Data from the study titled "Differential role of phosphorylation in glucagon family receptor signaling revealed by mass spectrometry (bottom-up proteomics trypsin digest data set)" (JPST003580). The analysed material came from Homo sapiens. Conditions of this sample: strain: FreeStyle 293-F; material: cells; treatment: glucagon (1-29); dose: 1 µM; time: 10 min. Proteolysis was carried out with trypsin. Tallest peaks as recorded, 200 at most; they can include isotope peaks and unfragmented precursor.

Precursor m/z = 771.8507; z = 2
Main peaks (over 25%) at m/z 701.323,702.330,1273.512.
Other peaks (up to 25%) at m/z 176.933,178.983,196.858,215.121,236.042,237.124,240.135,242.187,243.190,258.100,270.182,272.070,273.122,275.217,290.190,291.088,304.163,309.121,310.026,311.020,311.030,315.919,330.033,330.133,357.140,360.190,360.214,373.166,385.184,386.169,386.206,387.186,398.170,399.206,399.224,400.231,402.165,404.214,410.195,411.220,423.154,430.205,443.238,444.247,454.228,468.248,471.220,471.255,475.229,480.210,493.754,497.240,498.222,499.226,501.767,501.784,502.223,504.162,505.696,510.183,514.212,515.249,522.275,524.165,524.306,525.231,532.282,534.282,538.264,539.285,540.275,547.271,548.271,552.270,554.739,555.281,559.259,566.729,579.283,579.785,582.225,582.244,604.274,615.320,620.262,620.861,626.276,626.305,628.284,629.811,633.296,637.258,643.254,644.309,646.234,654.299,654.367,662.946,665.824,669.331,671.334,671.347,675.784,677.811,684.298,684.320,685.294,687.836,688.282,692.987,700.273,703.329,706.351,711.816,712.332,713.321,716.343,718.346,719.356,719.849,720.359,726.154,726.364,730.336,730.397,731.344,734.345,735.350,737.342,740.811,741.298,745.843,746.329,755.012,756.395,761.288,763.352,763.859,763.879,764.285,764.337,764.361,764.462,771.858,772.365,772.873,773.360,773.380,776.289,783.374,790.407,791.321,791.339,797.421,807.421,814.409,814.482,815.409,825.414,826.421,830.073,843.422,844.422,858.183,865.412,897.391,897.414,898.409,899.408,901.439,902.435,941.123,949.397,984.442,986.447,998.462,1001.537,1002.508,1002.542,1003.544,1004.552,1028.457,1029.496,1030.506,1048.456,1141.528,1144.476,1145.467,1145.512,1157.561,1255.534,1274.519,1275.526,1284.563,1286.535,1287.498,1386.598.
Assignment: (+57.02)-VIEC(+57.02)SYTSADGQR (prob. 0.70) / something else (prob. 0.30)
Observed mass: 1541.687 Da
Fragment assignments: 475.229 y4, 633.296 y6, 734.345 y7, 897.414 y8, 984.442 y9, 1144.476 y10, 1273.512 y11, 637.258 y11^2+, 1386.598 y12, 270.182 b2, 399.224 b3, 559.259 b4, 716.343 y7-H2O, 628.284 b5-H2O, 791.339 b6-H2O, 242.187 a2, 243.190 a2 isotope, 400.231 b3 isotope, 735.350 y7 isotope, 1274.519 y11 isotope, 1275.526 y11 2nd isotope